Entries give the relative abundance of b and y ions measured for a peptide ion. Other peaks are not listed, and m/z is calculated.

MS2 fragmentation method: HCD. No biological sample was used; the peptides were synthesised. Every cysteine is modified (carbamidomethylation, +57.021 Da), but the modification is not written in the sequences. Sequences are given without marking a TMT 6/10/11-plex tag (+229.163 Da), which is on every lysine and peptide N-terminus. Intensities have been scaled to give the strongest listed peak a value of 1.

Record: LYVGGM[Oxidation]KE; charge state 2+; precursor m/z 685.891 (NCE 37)
343.254=1.00(b1) 505.318=0.26(y2)
506.318=0.84(b2) 605.386=0.46(b3)
612.365=0.04(b7^2) 662.407=0.17(b4)
709.375=0.05(y4) 719.429=0.12(b5)
766.397=0.15(y5) 865.465=0.10(y6)
866.464=0.04(b6) 1028.528=0.11(y7)

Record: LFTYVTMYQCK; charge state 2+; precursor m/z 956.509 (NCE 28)
343.254=1.00(b1) 376.276=0.36(y1)
490.323=0.65(b2) 536.306=0.58(y2)
591.370=0.62(b3) 664.365=0.50(y3)
754.434=0.73(b4) 827.428=0.63(y4)
853.502=0.76(b5) 954.550=0.51(b6)
958.469=0.45(y5) 1059.516=1.00(y6)
1085.590=0.30(b7) 1158.585=0.53(y7)
1248.654=0.25(b8) 1321.648=0.40(y8)
1376.712=0.17(b9) 1422.696=0.45(y9)
1536.743=0.05(b10) 1569.764=0.51(y10)

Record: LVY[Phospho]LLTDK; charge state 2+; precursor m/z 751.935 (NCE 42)
343.254=0.91(b1) 376.276=1.00(y1)
442.323=0.57(b2) 491.303=0.21(y2)
592.350=0.34(y3) 685.352=0.41(b3)
705.434=0.25(y4) 798.436=0.24(b4)
818.518=0.14(y5) 911.520=0.13(b5)
1012.568=0.02(b6) 1061.548=0.06(y6)
1127.595=0.11(b7) 1160.617=0.06(y7)

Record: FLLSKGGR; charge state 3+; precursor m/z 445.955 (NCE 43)
175.119=0.74(y1) 232.140=0.08(y2)
289.162=0.23(y3) 323.714=0.06(y4^2)
367.230=0.12(y5^2) 377.239=1.00(b1)
423.772=0.15(y6^2) 480.314=0.25(y7^2)
490.323=0.75(b2) 524.352=0.10(b5^2)
552.863=0.05(b6^2) 603.407=0.22(b3)
646.420=0.03(y4) 690.439=0.15(b4)
733.452=0.10(y5) 846.536=0.08(y6)
959.620=0.07(y7)

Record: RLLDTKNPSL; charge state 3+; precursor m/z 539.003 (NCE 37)
132.102=0.06(y1) 193.639=0.10(b1^2)
219.134=0.13(y2) 250.181=0.04(b2^2)
306.723=0.06(b3^2) 316.187=0.47(y3)
364.237=1.00(b4^2) 386.271=0.06(b1)
414.761=0.04(b5^2) 430.230=0.05(y4)
593.390=0.16(b6^2) 612.439=0.03(b3)
650.411=0.65(b7^2) 727.466=0.18(b4)
742.453=0.08(b9^2) 787.488=0.03(y5)
828.514=0.04(b5) 888.535=0.18(y6)
1003.562=0.03(y7)

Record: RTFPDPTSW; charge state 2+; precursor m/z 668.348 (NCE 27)
205.097=0.03(y1) 292.129=0.08(y2)
423.737=1.00(b5^2) 490.230=0.21(y4)
522.787=0.07(b7^2) 566.303=0.11(b8^2)
634.387=0.02(b3) 702.309=0.02(y6)
846.467=0.36(b5) 849.378=0.01(y7)
1044.568=0.03(b7) 1131.600=0.02(b8)

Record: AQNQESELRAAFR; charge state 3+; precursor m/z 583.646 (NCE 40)
175.119=1.00(y1) 301.207=0.62(b1)
310.685=0.06(y5^2) 322.187=0.13(y2)
367.227=0.88(y6^2) 393.224=0.20(y3)
429.266=0.67(b2) 431.748=0.04(y7^2)
464.262=0.55(y4) 475.264=0.42(y8^2)
539.786=0.04(y9^2) 543.309=0.55(b3)
603.815=0.06(y10^2) 620.363=0.02(y5)
660.836=0.09(y11^2) 671.367=0.31(b4)
678.857=0.06(b10^2) 714.376=0.13(b11^2)
724.866=0.14(y12^2) 733.447=0.04(y6)
787.910=0.21(b12^2) 800.410=0.22(b5)
862.489=0.01(y7) 887.442=0.10(b6)
949.521=0.04(y8) 1016.485=0.17(b7)
1078.564=0.02(y9) 1129.569=0.05(b8)

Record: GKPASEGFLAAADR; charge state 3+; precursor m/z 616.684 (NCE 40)
175.119=0.71(y1) 287.192=0.07(b1)
322.728=0.20(b2^2) 361.183=0.05(y3)
406.773=0.04(b4^2) 432.220=0.09(y4)
450.289=0.07(b5^2) 503.257=0.15(y5)
514.811=0.18(b6^2) 543.321=0.42(b7^2)
616.341=1.00(y6) 644.450=0.09(b2)
673.398=0.44(b9^2) 708.916=0.26(b10^2)
744.435=0.08(b11^2) 763.410=0.04(y7)
820.431=0.32(y8) 837.467=0.09(b13^2)
949.474=0.06(y9) 1036.506=0.10(y10)
1107.543=0.06(y11) 1204.596=0.28(y12)

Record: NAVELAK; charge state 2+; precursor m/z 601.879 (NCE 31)
344.213=0.62(b1) 376.276=0.68(y1)
415.250=0.84(b2) 447.313=0.69(y2)
514.319=0.97(b3) 560.397=0.75(y3)
643.361=0.83(b4) 689.440=1.00(y4)
756.445=0.56(b5) 788.508=0.68(y5)
827.482=0.33(b6) 859.545=0.54(y6)